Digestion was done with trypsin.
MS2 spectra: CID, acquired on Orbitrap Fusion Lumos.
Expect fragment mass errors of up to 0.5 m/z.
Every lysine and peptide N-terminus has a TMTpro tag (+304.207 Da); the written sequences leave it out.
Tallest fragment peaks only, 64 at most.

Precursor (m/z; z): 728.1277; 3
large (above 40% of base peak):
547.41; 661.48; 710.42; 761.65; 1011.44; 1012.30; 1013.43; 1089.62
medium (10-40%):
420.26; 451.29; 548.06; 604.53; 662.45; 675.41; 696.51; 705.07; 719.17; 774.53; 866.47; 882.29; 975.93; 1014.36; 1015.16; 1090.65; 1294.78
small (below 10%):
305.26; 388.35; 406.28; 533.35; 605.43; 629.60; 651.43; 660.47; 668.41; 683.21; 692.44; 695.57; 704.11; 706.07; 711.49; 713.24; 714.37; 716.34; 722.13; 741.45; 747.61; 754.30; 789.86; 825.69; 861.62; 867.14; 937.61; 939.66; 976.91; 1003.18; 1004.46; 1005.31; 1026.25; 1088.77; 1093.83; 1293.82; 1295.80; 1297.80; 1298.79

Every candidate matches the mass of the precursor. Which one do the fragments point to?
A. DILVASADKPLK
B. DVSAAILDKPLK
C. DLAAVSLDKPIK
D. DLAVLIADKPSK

DLAAVSLDKPIK (C). Per candidate, the matched b and y ions number 13 for A, 11 for B, 18 for C and 9 for D.

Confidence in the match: 0.99
Identified fragments: 451.29 = y1, 661.48 = y3, 1093.83 = y4, 705.07 = y7 2+, 825.69 = y10 2+, 882.29 = y11 2+, 420.26 = b1, 533.35 = b2, 604.53 = b3, 675.41 = b4, 774.53 = b5, 861.62 = b6, 1089.62 = b8, 761.65 = b9 2+, 866.47 = b11 2+, 547.41 = y4 2+ or y2-NH3, 605.43 = b3 isotope, 662.45 = y3 isotope, 1090.65 = b8 isotope